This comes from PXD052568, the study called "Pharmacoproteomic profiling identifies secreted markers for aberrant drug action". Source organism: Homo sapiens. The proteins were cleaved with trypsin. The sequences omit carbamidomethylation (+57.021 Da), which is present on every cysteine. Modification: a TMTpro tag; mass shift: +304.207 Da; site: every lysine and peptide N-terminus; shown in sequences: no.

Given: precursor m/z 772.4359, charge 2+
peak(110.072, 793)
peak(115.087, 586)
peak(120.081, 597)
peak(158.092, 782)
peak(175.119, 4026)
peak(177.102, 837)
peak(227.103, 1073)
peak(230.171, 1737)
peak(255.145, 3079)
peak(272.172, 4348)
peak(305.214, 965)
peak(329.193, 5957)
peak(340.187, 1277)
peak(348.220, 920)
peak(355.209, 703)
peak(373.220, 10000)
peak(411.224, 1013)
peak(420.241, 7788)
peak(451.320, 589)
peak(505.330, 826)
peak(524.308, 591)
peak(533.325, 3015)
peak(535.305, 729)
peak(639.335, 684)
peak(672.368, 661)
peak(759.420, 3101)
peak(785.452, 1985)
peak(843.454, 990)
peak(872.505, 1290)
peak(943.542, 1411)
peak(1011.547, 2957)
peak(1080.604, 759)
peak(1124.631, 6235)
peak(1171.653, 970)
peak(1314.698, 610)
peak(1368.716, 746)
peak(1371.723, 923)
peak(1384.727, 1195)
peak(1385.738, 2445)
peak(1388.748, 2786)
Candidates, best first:
#1 DLPELALDTPR - 99%
Mods: only the fixed ones
Calculated monoisotopic mass: 1542.8578 Da
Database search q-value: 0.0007
Protein match: Programmed cell death protein 4 (PDCD4, Q53EL6)
Protein positions: 246-256
Order taken from the database: P3-E4, L7-D8
Peak identities: 158.092 y1-NH3, 175.119 y1, 227.103 int(PE), 255.145 y2-NH3, 272.172 y2, 305.214 intact tag, 340.187 int(LPE), 355.209 y3-H2O, 373.220 y3, 411.224 int(PELA), 420.241 b1, 505.330 a2, 524.308 int(PELAL), 533.325 b2, 639.335 int(PELALD), 672.368 y6, 759.420 b4, 785.452 y7, 872.505 b5, 943.542 b6, 1011.547 y9, 1124.631 y10, 1171.653 b8